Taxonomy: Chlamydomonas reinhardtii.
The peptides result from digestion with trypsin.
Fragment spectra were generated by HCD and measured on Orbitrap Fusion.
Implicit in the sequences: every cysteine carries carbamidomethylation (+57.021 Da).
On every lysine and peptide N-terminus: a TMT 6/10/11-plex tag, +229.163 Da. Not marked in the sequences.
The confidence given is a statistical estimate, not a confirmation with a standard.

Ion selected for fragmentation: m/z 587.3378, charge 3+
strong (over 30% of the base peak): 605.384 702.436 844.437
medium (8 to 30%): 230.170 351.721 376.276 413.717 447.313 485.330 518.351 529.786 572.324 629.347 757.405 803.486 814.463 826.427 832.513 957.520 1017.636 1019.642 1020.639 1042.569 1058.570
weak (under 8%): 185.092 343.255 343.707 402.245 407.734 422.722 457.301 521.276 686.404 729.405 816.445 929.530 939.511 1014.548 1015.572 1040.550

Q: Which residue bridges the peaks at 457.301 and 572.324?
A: Observed difference: 115.023. Matching residue: aspartate (D). Residue mass: 115.027.

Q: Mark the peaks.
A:
376.28: y1
447.31: y2
518.35: y3
605.38: y4
702.44: y5
351.72: y5^2+
803.49: y6
402.25: y6^2+
343.26: b1
457.30: b2
572.32: b3
629.35: b4
757.41: b5
844.44: b6
957.52: b7
1058.57: b8
826.43: b6-H2O
939.51: b7-H2O
1040.55: b8-H2O
729.41: a5
816.45: a6
929.53: a7
185.09: int. PS
230.17: cleaved tag

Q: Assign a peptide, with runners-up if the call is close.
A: LNDGQSLTPSAAK
Conf.: 99%
Other candidates: none